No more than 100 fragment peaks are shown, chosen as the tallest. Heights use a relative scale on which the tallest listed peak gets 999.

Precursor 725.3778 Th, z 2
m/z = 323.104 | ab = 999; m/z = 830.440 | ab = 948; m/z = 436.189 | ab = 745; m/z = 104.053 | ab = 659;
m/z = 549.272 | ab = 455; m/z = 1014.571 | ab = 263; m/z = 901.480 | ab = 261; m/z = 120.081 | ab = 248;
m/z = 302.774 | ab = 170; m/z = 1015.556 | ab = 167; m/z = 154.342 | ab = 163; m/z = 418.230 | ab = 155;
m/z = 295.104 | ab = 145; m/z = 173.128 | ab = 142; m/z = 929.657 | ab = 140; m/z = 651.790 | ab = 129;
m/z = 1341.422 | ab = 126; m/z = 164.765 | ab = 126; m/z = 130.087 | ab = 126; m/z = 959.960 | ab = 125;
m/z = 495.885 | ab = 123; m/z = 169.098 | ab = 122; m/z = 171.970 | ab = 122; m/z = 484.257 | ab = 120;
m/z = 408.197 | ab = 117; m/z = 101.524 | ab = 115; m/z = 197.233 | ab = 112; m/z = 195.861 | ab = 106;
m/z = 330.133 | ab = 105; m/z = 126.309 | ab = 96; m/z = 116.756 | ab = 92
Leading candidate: (+27.99)-YMILAPAIMAAEK, probability 85%
Formula: C66H108N14O18S2; Calculated monoisotopic mass: 1448.7407 Da; Mass error: +0.2 ppm; Intensity explained: 66%; Protein's organism: Drosophila melanogaster; Stretches of unproven order: Y1-M2, P6-I8, A10-K13
Peak identities:
104.053,imm. M
130.087,y1-NH3
169.098,internal-AP
323.104,b2
408.197,a3
418.230,y4
436.189,b3
484.257,internal-PAIMA
549.272,b4
830.440,y8
901.480,b8
1014.571,y10

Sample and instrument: The sample under study is from Drosophila melanogaster. The peptides result from digestion with trypsin. The instrument in this experiment was Q Exactive HF; ions were fragmented by HCD.